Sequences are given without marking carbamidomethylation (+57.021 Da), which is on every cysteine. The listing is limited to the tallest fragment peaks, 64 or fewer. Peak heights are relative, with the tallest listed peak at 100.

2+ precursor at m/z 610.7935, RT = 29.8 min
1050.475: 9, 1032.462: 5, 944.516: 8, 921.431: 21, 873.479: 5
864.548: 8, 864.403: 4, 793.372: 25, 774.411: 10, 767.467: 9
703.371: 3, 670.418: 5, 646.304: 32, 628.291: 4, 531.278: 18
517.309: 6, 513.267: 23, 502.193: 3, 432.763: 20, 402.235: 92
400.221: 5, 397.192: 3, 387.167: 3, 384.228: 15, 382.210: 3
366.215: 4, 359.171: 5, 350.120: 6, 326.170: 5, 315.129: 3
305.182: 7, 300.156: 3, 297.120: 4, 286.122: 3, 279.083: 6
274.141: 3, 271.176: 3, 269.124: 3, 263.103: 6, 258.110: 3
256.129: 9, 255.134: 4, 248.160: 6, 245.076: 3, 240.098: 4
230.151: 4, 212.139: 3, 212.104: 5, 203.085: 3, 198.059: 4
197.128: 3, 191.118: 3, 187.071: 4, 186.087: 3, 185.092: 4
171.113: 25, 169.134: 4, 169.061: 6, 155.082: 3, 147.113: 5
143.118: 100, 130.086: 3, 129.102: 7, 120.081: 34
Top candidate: GIEGAFDEPGTK - 0.99
PTMs: none
Mass error: +0.3 ppm
Backbone bonds with an ion: 10 of 11
Source protein: Beta-Ala-His dipeptidase (CNDP1, Q96KN2)
Protein's organism: Homo sapiens
Peaks accounted for: 147.113 -> y1 +K; 248.160 -> y2 +T; 305.182 -> y3 +G; 402.235 -> y4 +P; 531.278 -> y5 +E; 646.304 -> y6 +D; 793.372 -> y7 +F; 397.192 -> y7(2+); 864.403 -> y8 +A; 921.431 -> y9 +G; 1050.475 -> y10 +E; 171.113 -> b2 +GI; 300.156 -> b3 +E; 129.102 -> y1-H2O; 130.086 -> y1-NH3; 230.151 -> y2-H2O; 384.228 -> y4-H2O; 513.267 -> y5-H2O; 628.291 -> y6-H2O; 1032.462 -> y10-H2O; 143.118 -> a2; 155.082 -> internal PG; 169.061 -> internal EG-H2O; 187.071 -> internal EG; 240.098 -> internal EGA-H2O; 245.076 -> internal DE; 256.129 -> internal PGT; 258.110 -> internal EGA; 263.103 -> internal FD; 120.081 -> Imm-F

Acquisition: This sample is of Homo sapiens origin. Fragmentation method: HCD.